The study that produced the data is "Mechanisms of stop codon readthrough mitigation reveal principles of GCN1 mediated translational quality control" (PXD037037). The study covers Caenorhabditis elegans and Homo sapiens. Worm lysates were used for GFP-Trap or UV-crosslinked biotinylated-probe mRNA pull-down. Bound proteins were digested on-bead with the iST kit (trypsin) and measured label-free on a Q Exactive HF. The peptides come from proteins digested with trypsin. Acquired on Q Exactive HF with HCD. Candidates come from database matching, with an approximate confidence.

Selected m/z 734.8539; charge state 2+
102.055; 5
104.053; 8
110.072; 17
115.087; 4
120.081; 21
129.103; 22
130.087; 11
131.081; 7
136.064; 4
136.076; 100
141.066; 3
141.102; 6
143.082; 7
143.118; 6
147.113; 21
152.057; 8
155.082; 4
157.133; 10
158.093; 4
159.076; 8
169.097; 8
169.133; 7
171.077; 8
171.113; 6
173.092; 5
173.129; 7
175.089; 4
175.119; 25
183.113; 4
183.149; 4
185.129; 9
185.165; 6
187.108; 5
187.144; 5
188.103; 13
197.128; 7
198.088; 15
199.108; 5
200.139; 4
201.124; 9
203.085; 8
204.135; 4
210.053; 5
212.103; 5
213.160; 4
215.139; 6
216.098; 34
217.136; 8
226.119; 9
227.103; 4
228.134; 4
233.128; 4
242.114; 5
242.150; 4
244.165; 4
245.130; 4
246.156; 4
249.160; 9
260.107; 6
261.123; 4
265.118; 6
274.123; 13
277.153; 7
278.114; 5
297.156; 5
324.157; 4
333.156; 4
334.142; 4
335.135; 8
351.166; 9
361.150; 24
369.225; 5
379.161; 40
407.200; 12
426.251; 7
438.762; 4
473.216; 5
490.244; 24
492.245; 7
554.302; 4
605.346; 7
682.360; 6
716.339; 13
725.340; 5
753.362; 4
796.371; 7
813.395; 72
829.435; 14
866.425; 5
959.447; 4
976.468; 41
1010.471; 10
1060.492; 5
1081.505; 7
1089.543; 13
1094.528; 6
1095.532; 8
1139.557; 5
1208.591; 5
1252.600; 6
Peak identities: 175.119 (y1 +R) | 369.225 (y3 +PP) | 426.251 (y4 +G) | 554.302 (y5 +Q) | 682.360 (y6 +Q) | 829.435 (y7 +F) | 1139.557 (y9 +YF) | 159.076 (b2 +GT) | 216.098 (b3 +G) | 158.093 (y1-NH3) | 141.066 (b2-H2O) | 198.088 (b3-H2O) | 131.081 (a2) | 188.103 (a3) | 335.135 (int(GNY)) | 120.081 (imm. F) | 136.076 (imm. Y)
Matches:
1) GTGNYFFQQGPPR (98%)
Chemical formula: C67H93N19O19
Theoretical neutral mass: 1467.6895 Da
Explained intensity: 28%
Bond coverage: 9 of 12
Protein match: Survival of motor neuron-related-splicing factor 30 (tdrd-3, Q965Q9)
Protein positions: 468-480
Organism: Caenorhabditis elegans
Probable co-eluting peptide: NTYIYPPEPSMR/2 at m/z 734.35, with 379.161 (b3) | 490.244 (y4) | 492.245 (b4) | 716.339 (y6) | 813.395 (y7) | 1089.543 (y9) | 1252.600 (y10)